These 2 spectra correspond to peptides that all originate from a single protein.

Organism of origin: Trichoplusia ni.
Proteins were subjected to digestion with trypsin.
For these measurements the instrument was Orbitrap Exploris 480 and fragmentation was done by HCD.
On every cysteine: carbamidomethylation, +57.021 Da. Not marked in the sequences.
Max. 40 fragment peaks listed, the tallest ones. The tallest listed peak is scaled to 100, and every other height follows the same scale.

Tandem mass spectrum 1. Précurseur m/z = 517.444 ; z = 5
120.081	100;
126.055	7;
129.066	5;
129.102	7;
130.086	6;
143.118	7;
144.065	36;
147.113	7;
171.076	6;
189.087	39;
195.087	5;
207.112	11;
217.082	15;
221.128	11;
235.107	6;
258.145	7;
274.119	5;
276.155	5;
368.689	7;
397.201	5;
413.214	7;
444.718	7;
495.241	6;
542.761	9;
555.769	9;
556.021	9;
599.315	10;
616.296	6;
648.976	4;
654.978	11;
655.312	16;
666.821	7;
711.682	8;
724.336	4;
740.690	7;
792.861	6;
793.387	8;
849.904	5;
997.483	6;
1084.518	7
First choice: DTFSGIGHALHDTFSGFGHSVHEK - 0.99
Identified fragments:
  120.081 Imm-F
  129.102 y1-18
  130.086 y1-17
  147.113 y1
  189.087 a2
  195.087 GH internal
  207.112 y3^2
  217.082 b2
  235.107 FS internal
  258.145 y2-18
  276.155 y2
  368.689 y6^2
  397.201 y7^2
  413.214 y3
  542.761 y10^2
  599.315 y5
  616.296 y11^2
  654.978 y18^3
  655.312 y18^3 M+1
  666.821 y12^2
  711.682 y20^3
  724.336 y13^2
  740.690 y21^3
  792.861 y14^2
  997.483 y9
  1084.518 y10

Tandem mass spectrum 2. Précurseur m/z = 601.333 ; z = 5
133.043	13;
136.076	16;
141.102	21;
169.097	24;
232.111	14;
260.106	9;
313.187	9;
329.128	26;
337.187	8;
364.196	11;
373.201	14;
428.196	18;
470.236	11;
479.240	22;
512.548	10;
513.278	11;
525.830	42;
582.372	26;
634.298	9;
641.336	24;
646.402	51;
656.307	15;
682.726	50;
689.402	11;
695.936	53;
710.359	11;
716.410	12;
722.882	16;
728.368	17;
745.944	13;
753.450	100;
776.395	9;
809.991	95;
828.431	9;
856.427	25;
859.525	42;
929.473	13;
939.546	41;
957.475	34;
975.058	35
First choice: VARGEQSQTPACVLDVQLPARIAPRAAK - 0.99
Identified fragments:
  133.043 Imm-C(cam)
  141.102 PA-28 internal
  169.097 PA internal
  232.111 CV-28 internal
  260.106 CV internal
  329.128 PAC internal
  428.196 PACV internal
  470.236 b9-18^2
  479.240 b9^2
  513.278 b5
  525.830 y10^2
  582.372 y11^2
  634.298 b12-18^2
  641.336 b6
  646.402 y12^2
  656.307 PACVLD internal
  682.726 y19^3
  695.936 y13^2
  710.359 b7-18
  716.410 y20^3
  728.368 b7
  753.450 y14^2
  809.991 y15^2
  828.431 a8
  856.427 b8
  859.525 y16^2
  929.473 a9
  939.546 y17^2
  957.475 b9
  975.058 y18^2

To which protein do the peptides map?
Ankyrin-1-like isoform X1 (LOC113497879, A0A7E5VYS0).